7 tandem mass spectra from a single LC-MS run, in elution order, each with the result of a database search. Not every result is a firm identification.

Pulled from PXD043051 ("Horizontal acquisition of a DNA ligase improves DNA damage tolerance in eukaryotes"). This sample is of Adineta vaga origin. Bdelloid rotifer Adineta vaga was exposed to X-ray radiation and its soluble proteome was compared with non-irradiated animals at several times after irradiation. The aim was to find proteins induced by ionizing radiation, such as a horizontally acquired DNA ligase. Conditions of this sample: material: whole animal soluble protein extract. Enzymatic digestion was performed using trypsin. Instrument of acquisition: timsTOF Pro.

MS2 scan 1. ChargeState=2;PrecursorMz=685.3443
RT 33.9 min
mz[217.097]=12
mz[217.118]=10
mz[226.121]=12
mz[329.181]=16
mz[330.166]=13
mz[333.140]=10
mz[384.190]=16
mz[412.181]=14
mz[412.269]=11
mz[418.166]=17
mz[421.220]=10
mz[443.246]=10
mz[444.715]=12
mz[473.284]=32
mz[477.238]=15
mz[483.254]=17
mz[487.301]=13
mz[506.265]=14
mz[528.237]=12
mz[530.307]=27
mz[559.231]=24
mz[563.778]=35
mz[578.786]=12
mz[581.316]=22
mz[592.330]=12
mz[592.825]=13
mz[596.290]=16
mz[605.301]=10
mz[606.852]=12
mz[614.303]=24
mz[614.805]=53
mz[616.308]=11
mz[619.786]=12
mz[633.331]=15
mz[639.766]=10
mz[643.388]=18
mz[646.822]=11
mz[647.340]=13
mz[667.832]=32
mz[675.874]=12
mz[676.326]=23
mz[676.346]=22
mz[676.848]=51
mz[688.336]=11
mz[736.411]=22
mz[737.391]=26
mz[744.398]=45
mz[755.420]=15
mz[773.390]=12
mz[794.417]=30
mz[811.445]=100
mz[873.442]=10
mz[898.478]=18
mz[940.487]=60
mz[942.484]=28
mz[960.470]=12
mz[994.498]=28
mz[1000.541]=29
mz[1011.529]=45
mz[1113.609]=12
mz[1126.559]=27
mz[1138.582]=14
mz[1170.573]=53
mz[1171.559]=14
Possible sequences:
1) AATDAEGE(-h2o)IGGLQR - probable, 90%
Theoretical neutral mass: 1368.6634 Da
Share of listed intensity explained: 42%
Protein match: Tropomyosin (EDS130_LOCUS26412, A0A814XVR1)
Measured neutral mass: 1368.674 Da
Peak annotations: y(8) (811.445); y(9) (940.487); y(10) (1011.529); y(11)^2 (563.778); y(4) (473.284); y(8)-NH3 (794.417); y(10)-NH3 (994.498); y(5) (530.307); y(11) (1126.559); y(7)-NH3 (737.391); b(6) (559.231); y(12)^2 (614.303); prec-H2O^2 (676.326); y(7)-H2O (736.411); y(6) (643.388); b(5)-H2O (412.181); y(10)^2 (506.265); b(3)-H2O (226.121); y(12)-H2O^2 (605.301)

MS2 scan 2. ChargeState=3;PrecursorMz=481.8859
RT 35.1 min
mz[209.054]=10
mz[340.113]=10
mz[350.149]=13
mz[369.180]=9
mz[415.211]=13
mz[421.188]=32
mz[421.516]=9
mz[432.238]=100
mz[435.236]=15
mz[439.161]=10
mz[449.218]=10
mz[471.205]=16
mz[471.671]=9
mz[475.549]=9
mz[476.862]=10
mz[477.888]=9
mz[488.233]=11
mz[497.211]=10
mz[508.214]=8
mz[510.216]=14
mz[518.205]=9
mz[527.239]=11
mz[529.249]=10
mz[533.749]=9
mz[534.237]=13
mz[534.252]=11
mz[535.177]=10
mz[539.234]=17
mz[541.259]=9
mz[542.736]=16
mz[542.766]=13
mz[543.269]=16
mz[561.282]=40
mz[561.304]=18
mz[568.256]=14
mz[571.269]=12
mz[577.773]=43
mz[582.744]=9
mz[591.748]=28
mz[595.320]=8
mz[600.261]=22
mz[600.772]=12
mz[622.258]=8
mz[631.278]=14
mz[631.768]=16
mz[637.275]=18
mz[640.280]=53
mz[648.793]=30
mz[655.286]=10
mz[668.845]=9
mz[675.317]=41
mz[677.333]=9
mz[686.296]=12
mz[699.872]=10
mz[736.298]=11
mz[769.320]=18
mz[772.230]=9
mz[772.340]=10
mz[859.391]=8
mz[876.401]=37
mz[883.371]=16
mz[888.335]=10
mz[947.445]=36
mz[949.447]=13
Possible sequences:
1) FPDHASNNEWAR - secure, 99%
Theoretical neutral mass: 1442.6327 Da
Share of listed intensity explained: 56%
Measured neutral mass: 1442.636 Da
Peak annotations: y(3) (432.238); y(11)-NH3^2 (640.280); y(5) (675.317); y(4) (561.282); y(7) (876.401); y(8) (947.445); int(PDHA) (421.188); y(11)^2 (648.793); y(10)-NH3^2 (591.748); y(10)^2 (600.261); b(7) (769.320); b(6)-H2O (637.275); b(8) (883.371); y(4)-H2O (543.269); b(5) (568.256); y(9)-NH3^2 (534.237); int(PDH) (350.149); y(3)-NH3 (415.211); y(9)-H2O^2 13C (534.252); y(6)-NH3 (772.340); b(4) (497.211); b(6) (655.286); y(9)-H2O^2 (533.749); int(PDHASN) (622.258); int(PDHAS) (508.214)

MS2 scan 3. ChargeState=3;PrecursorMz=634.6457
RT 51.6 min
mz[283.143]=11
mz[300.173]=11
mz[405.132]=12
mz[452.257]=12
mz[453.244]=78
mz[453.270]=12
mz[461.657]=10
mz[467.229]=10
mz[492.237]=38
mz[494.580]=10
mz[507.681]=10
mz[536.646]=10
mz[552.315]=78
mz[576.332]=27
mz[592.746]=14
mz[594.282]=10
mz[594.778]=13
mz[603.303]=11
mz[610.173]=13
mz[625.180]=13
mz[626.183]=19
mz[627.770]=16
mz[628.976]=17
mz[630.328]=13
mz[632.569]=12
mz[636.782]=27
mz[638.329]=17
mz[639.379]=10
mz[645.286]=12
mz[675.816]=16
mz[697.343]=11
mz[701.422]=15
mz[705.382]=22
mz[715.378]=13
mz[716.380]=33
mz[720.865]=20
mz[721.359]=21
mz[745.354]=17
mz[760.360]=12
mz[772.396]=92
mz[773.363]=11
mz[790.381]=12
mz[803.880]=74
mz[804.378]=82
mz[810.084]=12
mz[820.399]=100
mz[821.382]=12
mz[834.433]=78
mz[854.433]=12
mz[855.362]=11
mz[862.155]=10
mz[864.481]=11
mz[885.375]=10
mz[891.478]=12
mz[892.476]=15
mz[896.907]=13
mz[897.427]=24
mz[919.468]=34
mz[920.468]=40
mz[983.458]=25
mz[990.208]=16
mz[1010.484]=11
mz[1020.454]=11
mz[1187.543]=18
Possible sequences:
1) QIT(-h2o)QVYGFYDEC(cam)LRK - favoured, 80%
Measured neutral mass: 1900.915 Da
Peak annotations: y(6) (820.399); b(7) (772.396); b(4) (453.244); b(5) (552.315); b(8) 13C (920.468); y(7)^2 (492.237); b(8) (919.468); y(4) (576.332); y(7) (983.458); y(5) (705.382); y(9) (1187.543); prec-NH3^3 (628.976); y(10)^2 (675.816); b(6) (715.378); a(8) (891.478); int(VYGF) (467.229); y(9)^2 (594.282)

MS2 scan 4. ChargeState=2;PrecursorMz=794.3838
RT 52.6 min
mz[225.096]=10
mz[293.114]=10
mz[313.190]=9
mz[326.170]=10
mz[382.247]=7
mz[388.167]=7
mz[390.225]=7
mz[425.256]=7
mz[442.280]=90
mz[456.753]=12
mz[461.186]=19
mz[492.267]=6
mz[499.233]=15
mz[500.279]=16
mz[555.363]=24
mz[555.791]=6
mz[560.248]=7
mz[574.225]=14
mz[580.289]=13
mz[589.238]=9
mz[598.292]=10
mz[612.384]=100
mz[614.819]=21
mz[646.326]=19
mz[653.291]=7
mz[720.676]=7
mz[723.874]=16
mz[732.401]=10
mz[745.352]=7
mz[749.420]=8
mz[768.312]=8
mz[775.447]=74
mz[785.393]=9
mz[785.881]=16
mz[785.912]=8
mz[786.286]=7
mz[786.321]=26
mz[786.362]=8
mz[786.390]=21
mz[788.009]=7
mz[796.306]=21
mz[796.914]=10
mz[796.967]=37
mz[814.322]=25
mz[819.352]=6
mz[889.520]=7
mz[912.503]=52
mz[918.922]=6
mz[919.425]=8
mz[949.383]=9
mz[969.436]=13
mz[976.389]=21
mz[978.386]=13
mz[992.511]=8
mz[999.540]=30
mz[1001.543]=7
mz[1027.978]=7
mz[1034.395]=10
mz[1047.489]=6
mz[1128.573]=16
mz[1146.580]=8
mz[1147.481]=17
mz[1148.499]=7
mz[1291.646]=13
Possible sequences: none found
Measured neutral mass: 1586.753 Da

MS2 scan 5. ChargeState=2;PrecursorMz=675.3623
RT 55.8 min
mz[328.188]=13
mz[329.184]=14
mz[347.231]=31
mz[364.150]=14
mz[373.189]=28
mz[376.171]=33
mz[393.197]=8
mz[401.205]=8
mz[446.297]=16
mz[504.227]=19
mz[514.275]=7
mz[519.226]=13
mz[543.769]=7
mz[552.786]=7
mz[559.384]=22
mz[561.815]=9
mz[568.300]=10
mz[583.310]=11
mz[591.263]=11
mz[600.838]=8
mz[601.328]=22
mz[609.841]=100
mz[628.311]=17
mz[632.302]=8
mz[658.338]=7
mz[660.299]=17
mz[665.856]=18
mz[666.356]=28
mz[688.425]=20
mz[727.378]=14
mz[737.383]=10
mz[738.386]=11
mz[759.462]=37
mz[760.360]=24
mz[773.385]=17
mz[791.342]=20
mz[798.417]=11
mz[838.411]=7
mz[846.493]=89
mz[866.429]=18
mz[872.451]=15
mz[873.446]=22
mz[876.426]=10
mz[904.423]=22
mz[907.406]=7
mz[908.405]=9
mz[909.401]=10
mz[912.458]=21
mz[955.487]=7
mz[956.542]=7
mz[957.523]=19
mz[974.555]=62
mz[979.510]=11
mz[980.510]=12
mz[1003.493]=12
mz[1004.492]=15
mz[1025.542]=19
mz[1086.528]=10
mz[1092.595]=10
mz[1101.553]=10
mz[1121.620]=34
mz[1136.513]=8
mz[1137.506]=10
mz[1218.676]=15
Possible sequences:
1) QQLLENEFSLK as its M+1 isotope - favoured, 80%
Measured neutral mass: 1348.710 Da (M+1 peak)
Peak annotations: y(3) (347.231); prec-H2O^2 13C (666.356); prec-H2O^2 (665.856); y(7) (866.429); y(8) 13C (980.510); y(6) 13C (738.386); y(8) (979.510); y(6) (737.383); y(9) (1092.595)

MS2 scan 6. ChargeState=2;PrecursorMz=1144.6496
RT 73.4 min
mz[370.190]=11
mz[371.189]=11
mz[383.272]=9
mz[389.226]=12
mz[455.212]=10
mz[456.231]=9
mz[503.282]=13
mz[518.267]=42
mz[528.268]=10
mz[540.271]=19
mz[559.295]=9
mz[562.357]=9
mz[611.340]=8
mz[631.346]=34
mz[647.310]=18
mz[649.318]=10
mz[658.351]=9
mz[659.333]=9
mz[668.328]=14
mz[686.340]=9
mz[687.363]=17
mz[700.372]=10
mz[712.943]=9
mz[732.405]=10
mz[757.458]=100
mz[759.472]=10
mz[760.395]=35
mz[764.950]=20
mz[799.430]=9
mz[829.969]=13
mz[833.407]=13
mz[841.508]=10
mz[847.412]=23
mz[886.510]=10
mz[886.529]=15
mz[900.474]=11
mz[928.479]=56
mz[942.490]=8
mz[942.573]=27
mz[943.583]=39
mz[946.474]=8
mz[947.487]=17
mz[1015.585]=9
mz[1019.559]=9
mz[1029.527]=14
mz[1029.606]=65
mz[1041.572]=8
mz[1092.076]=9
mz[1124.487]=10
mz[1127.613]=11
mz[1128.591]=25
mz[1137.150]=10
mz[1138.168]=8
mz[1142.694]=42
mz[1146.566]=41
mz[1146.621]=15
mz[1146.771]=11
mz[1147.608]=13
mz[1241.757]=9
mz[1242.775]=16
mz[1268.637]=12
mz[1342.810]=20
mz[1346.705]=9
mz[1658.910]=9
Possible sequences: no reliable match
Measured neutral mass: 2287.285 Da

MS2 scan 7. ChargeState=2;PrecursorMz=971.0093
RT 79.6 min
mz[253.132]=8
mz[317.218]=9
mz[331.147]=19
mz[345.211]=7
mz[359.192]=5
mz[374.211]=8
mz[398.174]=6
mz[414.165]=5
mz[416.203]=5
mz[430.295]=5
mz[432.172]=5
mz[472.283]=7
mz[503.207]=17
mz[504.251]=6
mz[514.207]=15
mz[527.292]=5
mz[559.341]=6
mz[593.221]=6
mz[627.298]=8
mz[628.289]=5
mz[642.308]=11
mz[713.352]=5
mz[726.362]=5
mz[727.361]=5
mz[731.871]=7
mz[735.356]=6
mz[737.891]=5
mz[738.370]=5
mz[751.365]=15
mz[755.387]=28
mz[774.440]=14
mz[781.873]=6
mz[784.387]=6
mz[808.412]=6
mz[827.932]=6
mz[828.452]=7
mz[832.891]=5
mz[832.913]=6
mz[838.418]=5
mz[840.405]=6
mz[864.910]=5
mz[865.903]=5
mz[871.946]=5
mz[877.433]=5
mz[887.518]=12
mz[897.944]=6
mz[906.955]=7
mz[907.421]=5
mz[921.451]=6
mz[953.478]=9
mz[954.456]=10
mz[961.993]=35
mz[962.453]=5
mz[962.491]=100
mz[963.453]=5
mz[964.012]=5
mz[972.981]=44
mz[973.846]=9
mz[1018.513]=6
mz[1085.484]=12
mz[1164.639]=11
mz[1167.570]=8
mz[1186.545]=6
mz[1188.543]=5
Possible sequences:
1) QASTDFKQ(deam)FITNELGLK - favoured, 65%
Measured neutral mass: 1940.004 Da
Peak annotations: prec-NH3^2 (962.491); prec-H2O^2 (961.993); b(5) (503.207); y(7) (774.440); y(8) (887.518); y(3) (317.218); b(10) (1167.570); y(16)^2 (906.955); b(16)^2 (897.944); y(14)^2 (827.932); y(5) (559.341); b(8) (907.421); b(15)-NH3^2 (832.891); y(4) (430.295)